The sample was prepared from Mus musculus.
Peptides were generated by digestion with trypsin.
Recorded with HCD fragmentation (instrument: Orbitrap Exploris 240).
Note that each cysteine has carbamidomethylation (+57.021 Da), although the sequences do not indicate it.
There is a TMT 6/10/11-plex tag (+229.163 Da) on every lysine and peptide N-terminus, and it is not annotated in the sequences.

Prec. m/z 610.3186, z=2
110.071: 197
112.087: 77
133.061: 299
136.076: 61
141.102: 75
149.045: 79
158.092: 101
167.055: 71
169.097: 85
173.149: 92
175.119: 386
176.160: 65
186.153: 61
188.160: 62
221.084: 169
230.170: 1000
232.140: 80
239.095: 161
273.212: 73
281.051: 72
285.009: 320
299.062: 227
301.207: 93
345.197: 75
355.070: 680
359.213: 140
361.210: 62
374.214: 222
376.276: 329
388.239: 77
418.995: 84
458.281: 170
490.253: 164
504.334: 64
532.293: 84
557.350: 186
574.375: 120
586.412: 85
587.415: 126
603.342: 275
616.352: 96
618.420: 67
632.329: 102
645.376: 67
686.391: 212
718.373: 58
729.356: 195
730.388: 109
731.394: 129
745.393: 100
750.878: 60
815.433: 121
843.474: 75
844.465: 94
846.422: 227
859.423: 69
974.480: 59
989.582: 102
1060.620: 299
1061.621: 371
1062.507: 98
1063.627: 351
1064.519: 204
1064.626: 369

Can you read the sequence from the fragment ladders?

Neutral mass 1218.623 Da (precursor m/z 610.3186, 2+).

y-ion series, C-terminus onward, starting at 19.018 (water plus a proton):
y1 175.119: +156.101 = R
y3 374.214: +199.095 = tentatively A + Q, order unknown
y 730.388: +356.174 = a gap, left open
y 859.423: +129.035 = E
Intact peptide (MH+) less the final y ion: 360.21 = M with the terminal +229.16

b ladder (N-terminus first), start = proton (1.007):
b1 361.210: +360.203 = M with the terminal +229.16
b2 490.253: +129.043 = E
b3 603.342: +113.089 = L/I
b4 731.394: +128.052 = Q
b5 846.422: +115.028 = D
b6 974.480: +128.058 = Q
Whole peptide (MH+, less water) minus the last b ion: 227.14 = tentatively A + R, or L/I + N, or Q + V, order unknown

From b 974.480, y 175.119 and the neutral mass: 71.04 = A

MELQDQAR is the matched peptide, and its calculated mass is 1218.623 Da. The steps do not tell L from I, so the letters chosen there are not shown by the ladders.

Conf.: high, 99%
Peak assignments: y1 = 175.119, y3 = 374.214, y6 = 730.388, y7 = 859.423, b1 = 361.210, b2 = 490.253, b3 = 603.342, b4 = 731.394, b5 = 846.422, b6 = 974.480, y1-NH3 = 158.092, Imm-R-NH3 = 112.087, intact tag = 230.170